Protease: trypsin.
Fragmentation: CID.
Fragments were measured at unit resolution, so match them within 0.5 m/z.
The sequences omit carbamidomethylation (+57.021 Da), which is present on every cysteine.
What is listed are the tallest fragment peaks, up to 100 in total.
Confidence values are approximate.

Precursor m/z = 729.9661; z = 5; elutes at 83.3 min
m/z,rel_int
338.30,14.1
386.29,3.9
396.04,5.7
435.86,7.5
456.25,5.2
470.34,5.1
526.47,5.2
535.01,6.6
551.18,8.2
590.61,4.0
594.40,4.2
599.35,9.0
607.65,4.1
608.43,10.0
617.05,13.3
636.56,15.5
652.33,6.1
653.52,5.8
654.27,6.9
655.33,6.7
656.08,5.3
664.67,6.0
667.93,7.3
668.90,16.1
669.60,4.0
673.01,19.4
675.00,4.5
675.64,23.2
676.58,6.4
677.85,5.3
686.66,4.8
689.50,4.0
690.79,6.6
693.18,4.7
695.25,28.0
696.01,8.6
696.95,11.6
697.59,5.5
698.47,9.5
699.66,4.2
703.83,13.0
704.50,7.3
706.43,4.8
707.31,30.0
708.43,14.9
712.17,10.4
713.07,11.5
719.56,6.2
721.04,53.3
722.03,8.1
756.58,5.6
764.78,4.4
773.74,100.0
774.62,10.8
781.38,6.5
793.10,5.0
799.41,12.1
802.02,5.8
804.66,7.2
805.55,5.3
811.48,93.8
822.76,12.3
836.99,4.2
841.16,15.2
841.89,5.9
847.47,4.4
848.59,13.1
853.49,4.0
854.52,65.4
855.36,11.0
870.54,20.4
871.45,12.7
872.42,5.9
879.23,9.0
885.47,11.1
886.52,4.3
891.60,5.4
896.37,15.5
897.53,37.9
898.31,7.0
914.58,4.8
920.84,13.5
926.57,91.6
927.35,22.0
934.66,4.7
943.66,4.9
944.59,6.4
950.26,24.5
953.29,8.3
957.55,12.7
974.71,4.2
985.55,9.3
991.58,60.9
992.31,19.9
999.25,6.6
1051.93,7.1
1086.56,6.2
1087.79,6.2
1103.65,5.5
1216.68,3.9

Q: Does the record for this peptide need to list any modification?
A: No modifications to list.

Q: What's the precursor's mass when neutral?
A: (m/z − 1.00728) × 5 = 3644.794 Da.

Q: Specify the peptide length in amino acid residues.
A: 34 amino acid residues.

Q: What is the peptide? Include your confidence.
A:
1. DGIHGATFASEELTEESESKRPSVQIGDPFVGKK | 99%

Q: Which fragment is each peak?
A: y6 (675.64), y6++ (338.30), y8 (847.47), y19+++ (696.95), y21+++ (773.74), y22+++ (811.48), y23+++ (854.52), y24+++ (897.53), y25+++ (926.57), b6 (551.18), b7 (652.33), b8 (799.41), b9 (870.54), b10 (957.55), b11 (1086.56), b12++ (608.43), b20+++ (707.31), b25+++ (896.37), b28+++ (991.58), b8-H2O (781.38), y6 13C (676.58), b9 13C (871.45)